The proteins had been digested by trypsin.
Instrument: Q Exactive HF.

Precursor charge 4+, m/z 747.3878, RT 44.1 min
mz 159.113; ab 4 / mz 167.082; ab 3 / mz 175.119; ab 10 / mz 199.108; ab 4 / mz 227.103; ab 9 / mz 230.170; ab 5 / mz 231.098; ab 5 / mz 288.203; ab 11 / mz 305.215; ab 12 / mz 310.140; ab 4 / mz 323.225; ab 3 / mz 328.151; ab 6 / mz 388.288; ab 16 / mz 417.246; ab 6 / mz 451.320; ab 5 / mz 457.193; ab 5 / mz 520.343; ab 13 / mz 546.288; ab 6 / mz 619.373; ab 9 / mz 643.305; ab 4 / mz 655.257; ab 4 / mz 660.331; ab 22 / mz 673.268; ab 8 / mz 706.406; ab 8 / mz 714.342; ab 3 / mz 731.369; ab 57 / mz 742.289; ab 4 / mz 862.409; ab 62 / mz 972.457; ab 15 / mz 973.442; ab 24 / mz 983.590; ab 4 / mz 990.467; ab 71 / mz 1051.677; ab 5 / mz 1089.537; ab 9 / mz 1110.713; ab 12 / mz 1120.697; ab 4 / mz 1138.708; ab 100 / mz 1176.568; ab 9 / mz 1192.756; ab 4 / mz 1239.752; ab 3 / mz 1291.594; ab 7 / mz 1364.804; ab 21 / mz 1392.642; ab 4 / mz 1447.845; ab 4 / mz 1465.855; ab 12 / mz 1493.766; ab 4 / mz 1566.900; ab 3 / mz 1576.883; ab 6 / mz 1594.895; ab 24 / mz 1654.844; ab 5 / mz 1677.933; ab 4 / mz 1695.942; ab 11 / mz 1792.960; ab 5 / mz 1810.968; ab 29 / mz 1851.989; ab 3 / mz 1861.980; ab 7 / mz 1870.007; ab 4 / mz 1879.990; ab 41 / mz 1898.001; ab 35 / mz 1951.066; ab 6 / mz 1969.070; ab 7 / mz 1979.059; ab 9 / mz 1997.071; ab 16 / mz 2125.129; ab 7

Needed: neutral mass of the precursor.
2985.522 Da, obtained as 4 × (m/z − 1.00728).

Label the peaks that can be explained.
175.12: y1
199.11: internal PE-CO
227.10: internal PE
231.10: internal ET
288.20: y2
305.22: whole tag
310.14: internal PET-H2O
328.15: internal PET
417.25: y3
457.19: internal PETE
520.34: b2
546.29: y4
619.37: internal K[TMTpro]GE
643.31: y5-NH3
660.33: y5
673.27: internal PETETD
706.41: b4
714.34: y6-NH3
731.37: y6
862.41: y7
972.46: y8-H2O
973.44: y8-NH3
990.47: y8
1051.68: internal K[TMTpro]GEK[TMTpro]
1089.54: y9
1110.71: a5
1120.70: b5-H2O
1138.71: b5
1176.57: y10
1291.59: y11
1364.80: b7
1392.64: y12
1447.85: b8-H2O
1465.86: b8
1493.77: parent 2+
1566.90: a9
1576.88: b9-H2O
1594.90: b9
1677.93: b10-H2O
1695.94: b10
1792.96: b11-H2O
1810.97: b11
1870.01: a12
1879.99: b12-H2O
1898.00: b12
1969.07: a13
1979.06: b13-H2O
1997.07: b13
2125.13: b14

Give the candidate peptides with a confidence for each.
  SK[TMTpro]GEK[TMTpro]PETETDSVQMANEELR	0.99

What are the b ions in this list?
b2, b4, b5, b7, b8, b9, b10, b11, b12, b13 and b14.

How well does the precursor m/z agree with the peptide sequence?
Since the calculated m/z is 747.3875, the error works out to +0.4 ppm.

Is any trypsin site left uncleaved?
1 skipped, after K2.